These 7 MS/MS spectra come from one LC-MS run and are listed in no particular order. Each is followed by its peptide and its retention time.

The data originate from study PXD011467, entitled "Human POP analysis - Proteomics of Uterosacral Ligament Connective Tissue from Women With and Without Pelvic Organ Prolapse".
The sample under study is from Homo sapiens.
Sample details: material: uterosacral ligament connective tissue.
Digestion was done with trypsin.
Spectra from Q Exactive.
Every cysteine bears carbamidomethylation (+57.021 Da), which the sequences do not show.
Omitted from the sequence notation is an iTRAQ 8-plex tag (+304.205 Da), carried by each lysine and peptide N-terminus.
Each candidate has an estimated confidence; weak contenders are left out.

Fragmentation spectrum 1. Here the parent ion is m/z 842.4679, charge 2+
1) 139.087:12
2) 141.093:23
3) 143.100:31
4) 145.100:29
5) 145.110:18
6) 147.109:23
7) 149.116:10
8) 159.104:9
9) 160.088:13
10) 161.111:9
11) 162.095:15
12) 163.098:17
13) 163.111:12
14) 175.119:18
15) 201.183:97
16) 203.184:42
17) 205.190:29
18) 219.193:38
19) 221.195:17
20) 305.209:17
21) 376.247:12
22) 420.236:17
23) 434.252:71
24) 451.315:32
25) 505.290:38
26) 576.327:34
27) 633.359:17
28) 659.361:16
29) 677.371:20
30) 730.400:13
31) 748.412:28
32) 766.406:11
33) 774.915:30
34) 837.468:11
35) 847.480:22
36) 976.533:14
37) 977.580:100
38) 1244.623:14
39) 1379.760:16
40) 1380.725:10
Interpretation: EAATAVEQEK
Posterior probability: 0.99
Fragment ions:
whole tag	305.209
b1+	434.252
y1+	451.315
b2+	505.290
b3+	576.327
b4-H2O+	659.361
b4+	677.371
b5-H2O+	730.400
b5+	748.412
y4+	837.468
b6+	847.480
b7+	976.533
Eluted at 26.4 min

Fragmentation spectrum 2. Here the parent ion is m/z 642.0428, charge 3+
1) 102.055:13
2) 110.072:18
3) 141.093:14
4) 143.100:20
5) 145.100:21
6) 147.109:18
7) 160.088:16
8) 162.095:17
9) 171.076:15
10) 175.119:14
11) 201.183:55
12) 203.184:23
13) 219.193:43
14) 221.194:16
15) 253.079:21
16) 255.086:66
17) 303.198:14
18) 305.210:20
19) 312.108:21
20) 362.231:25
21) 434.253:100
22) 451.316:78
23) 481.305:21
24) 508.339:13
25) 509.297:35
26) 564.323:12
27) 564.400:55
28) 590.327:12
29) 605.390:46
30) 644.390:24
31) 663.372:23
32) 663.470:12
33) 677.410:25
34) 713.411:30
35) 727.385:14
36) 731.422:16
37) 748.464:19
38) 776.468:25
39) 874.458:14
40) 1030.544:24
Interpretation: EPISVSSEQVLK
Posterior probability: 0.99
Fragment ions:
imm(E)	102.055
whole tag	305.210
b1+	434.253
y1+	451.316
y2+	564.400
b3+	644.390
y3+	663.470
b4-H2O+	713.411
b4+	731.422
Eluted at 43.1 min

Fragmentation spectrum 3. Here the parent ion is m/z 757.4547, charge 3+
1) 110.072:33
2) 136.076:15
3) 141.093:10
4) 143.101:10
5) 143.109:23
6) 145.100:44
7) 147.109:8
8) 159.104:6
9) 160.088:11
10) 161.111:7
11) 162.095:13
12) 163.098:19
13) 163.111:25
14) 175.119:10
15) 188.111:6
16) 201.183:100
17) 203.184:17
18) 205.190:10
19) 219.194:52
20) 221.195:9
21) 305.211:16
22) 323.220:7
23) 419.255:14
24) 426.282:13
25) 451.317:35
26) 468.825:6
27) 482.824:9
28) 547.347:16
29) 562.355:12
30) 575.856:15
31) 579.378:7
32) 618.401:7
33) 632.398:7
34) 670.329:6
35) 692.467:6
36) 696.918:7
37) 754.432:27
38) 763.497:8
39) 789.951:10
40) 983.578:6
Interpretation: NKLEGLEDALQK
Posterior probability: 0.99
Fragment ions:
whole tag	305.211
b1+	419.255
b2++	426.282
y1+	451.317
b3++	482.824
b4++	547.347
y2-NH3+	562.355
b5++	575.856
y2+	579.378
b6++	632.398
y3+	692.467
b7++	696.918
b8++	754.432
y4+	763.497
b9++	789.951
Eluted at 51.6 min

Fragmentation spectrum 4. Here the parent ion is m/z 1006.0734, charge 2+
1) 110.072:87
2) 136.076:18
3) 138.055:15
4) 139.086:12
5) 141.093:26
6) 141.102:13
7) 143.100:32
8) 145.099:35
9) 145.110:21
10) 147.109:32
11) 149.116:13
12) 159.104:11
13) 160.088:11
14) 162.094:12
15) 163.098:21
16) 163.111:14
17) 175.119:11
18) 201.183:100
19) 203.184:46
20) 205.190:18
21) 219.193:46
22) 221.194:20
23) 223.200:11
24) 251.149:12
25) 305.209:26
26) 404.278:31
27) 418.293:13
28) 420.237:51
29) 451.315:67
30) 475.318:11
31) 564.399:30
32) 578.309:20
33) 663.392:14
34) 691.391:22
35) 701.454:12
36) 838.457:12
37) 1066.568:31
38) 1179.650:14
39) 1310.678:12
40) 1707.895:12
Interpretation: DTGIFLDLMHLK
Posterior probability: 0.99
Fragment ions:
imm(H)	110.072
whole tag	305.209
b1+	420.237
y1+	451.315
y2+	564.399
b3+	578.309
a4+	663.392
b4+	691.391
y3+	701.454
b5+	838.457
b7+	1066.568
b8+	1179.650
b9+	1310.678
Eluted at 74.3 min

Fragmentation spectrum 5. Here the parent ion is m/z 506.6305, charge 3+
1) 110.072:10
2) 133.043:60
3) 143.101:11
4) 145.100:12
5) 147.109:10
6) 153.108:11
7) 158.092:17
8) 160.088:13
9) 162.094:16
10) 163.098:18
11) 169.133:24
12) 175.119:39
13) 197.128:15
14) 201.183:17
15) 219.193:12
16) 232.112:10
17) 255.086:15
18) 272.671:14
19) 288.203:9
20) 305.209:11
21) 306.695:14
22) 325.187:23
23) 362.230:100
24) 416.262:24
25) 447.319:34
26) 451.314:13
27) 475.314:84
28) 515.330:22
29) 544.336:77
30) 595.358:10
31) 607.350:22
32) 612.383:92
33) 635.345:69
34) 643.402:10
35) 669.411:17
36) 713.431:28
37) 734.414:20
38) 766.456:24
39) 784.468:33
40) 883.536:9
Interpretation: GLCVATPVQLR
Posterior probability: 0.99
Fragment ions:
imm(C(cam))	133.043
y1-NH3+	158.092
PV-CO internal	169.133
y1+	175.119
PV internal	197.128
y2+	288.203
y5++	306.695
PVQ internal	325.187
b1+	362.230
y3+	416.262
a2+	447.319
b2+	475.314
y4+	515.330
y5-NH3+	595.358
a3+	607.350
y5+	612.383
b3+	635.345
y6+	713.431
b4+	734.414
y7-H2O+	766.456
y7+	784.468
y8+	883.536
Eluted at 46.2 min

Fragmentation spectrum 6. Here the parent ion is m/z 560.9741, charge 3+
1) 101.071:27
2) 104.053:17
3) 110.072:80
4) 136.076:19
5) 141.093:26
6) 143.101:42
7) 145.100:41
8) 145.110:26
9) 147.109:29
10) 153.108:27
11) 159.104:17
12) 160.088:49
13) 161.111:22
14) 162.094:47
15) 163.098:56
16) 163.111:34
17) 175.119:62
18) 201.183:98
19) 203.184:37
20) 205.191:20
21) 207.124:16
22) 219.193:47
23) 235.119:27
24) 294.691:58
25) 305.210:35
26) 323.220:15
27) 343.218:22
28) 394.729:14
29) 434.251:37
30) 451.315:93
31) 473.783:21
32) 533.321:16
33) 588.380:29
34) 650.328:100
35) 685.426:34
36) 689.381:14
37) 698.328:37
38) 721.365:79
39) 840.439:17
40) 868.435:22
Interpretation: ETDAFQPHK
Posterior probability: 0.99
Fragment ions:
imm(Q)	101.071
imm(H)	110.072
y2++	294.691
whole tag	305.210
y3++	343.218
b1+	434.251
y1+	451.315
y2+	588.380
b3+	650.328
y3+	685.426
b4+	721.365
a5+	840.439
b5+	868.435
Eluted at 26.3 min

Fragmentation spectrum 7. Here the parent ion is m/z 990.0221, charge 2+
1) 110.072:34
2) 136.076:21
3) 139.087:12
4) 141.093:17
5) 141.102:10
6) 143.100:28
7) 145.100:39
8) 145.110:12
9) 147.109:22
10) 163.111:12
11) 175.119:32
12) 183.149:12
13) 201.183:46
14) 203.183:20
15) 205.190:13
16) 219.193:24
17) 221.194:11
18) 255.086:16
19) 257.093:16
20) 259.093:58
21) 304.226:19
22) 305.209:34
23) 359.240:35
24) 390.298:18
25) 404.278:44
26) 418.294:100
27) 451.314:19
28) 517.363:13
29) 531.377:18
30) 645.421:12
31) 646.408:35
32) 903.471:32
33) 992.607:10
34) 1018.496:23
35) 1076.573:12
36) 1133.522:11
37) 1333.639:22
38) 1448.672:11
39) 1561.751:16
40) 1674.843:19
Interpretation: LLDTVDDMLANDIAR
Posterior probability: 0.99
Fragment ions:
y1+	175.119
y3+	359.240
a1+	390.298
b1+	418.294
b2+	531.377
b3+	646.408
y8+	903.471
y9+	1018.496
b7+	1076.573
y10+	1133.522
y12+	1333.639
y13+	1448.672
y14+	1561.751
Eluted at 88.8 min